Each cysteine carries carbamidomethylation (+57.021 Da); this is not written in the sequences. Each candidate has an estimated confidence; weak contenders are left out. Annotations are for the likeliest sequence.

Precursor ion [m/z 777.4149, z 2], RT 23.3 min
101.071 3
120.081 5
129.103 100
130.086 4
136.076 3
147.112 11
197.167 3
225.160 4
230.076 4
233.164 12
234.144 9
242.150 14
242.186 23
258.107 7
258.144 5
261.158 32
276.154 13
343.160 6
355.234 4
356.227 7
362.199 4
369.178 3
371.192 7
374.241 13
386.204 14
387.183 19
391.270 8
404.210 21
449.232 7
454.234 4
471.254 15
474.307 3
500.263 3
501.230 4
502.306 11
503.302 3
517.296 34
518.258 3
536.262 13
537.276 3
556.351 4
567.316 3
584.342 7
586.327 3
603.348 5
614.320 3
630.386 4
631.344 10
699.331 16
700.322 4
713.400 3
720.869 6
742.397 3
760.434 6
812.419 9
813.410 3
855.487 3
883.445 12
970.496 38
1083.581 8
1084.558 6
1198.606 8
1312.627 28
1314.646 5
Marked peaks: 129.10 is y1-H2O; 130.09 is y1-NH3; 136.08 is Y immonium; 147.11 is y1; 225.16 is b2-NH3; 234.14 is y2; 242.19 is b2; 343.16 is internal NDI; 356.23 is b3; 362.20 is y4; 387.18 is internal DISA; 449.23 is y5; 454.23 is b4-NH3; 471.25 is b4; 518.26 is y6-H2O; 536.26 is y6; 567.32 is b5-NH3; 584.34 is b5; 699.33 is y7; 720.87 is y14++; 742.40 is b7; 812.42 is y8; 855.49 is b8; 883.45 is y9; 970.50 is y10; 1083.58 is y11; 1198.61 is y12; 1312.63 is y13
Possible sequences:
* LKNDISALYSSGASK: 99%
Modifications: none; Chemical formula: C67H112N18O24; Error: +3.6 ppm; Share of listed intensity explained: 57%; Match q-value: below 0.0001

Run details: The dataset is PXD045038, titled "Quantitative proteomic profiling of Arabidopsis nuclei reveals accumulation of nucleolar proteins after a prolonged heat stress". This sample is of Arabidopsis thaliana origin. Recorded for this sample: strain: Col-0; material: seedling nuclei; time: 15-day-old seedlings; medium: MS medium with 1% sucrose; extract: nuclear protein extract. For digestion, trypsin was used. Spectra were acquired on Q Exactive Plus.